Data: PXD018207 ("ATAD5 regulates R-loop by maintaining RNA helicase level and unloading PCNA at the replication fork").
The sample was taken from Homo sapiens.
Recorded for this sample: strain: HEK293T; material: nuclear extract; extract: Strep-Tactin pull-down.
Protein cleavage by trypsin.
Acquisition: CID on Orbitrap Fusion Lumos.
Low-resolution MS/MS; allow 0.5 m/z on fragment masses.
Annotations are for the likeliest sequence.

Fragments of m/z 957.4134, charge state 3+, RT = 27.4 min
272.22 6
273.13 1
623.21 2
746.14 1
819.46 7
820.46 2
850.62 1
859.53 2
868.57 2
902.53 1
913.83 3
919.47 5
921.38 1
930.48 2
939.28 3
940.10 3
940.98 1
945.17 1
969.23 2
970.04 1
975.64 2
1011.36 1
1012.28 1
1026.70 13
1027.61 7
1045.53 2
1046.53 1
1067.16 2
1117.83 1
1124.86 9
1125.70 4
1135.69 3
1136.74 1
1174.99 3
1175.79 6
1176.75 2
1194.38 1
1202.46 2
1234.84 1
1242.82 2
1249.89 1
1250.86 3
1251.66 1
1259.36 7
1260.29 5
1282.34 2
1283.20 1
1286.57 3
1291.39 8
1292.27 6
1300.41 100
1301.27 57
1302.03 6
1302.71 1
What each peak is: y2+ at 272.22 | y7+ at 819.46 | y7+ isotope at 820.46 | b16++ at 1026.70 | b18++ at 1124.86 | y9+ at 1135.69 | y9+ isotope at 1136.74 | b19++ at 1174.99 | b20++ at 1250.86 | b21-H2O++ at 1291.39 | b21++ at 1300.41
Possible sequences:
#1 DPC(+57.02)C(+57.02)C(+57.02)RPVTC(+57.02)QTTVC(+57.02)RPVTC(+47.98)VPR	85%
PTMs: carbamidomethylation on C3, carbamidomethylation on C4, carbamidomethylation on C5, carbamidomethylation on C10, carbamidomethylation on C15 and trioxidation on C20
Elemental formula: C111H188N38O39S6
Calculated mass: 2869.2220 Da
Mass error: -1.3 ppm
Share of listed intensity explained: 49%
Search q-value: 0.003
Residues the ladder does not order: D1-V14, C15-R16, P17-V18, P22-R23